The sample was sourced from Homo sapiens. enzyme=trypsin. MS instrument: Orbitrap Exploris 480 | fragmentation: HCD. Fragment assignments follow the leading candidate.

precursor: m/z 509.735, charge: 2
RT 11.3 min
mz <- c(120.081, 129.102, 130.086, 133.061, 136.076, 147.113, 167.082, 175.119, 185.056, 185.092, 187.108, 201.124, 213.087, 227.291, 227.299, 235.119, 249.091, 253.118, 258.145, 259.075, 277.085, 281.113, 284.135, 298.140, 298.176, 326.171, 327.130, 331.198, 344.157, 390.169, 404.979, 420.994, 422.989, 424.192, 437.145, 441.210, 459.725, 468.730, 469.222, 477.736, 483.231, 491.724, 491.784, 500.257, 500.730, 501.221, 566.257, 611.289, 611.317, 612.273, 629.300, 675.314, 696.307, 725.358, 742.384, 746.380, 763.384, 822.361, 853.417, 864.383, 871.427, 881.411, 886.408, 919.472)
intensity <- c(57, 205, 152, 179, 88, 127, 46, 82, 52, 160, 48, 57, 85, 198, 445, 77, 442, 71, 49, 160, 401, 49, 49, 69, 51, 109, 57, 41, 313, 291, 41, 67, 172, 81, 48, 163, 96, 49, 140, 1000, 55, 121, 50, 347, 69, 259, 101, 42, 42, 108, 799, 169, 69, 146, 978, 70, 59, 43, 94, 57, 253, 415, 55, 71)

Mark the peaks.
477.74 (precursor-CH4SO++); 742.38 (y7+); 629.30 (y6+); 249.09 (a2+); 277.09 (b2+); 500.26 (y5+); 344.16 (y4+); 390.17 (b3+); 501.22 (precursor-NH3++); 871.43 (y8+); 133.06 (y1+); 675.31 (b5+); 259.08 (b2-H2O+); 725.36 (y7-NH3+); 326.17 (b3-CH4SO+); 612.27 (y6-NH3+); 853.42 (y8-H2O+); 213.09 (b2-CH4SO+); 500.73 (precursor-H2O++); 327.13 (y4-NH3+); 483.23 (y5-NH3+); 886.41 (b8+); 611.32 (b5-CH4SO+); 611.29 (y6-H2O+)

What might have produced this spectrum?
M(+15.99)ELERPGGN
Posterior probability: 99%

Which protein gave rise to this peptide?
Fibrinogen alpha chain (FGA, P02671), residues 259 to 267.

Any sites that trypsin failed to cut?
No missed cleavages.

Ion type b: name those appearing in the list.
b2, b3, b5 and b8.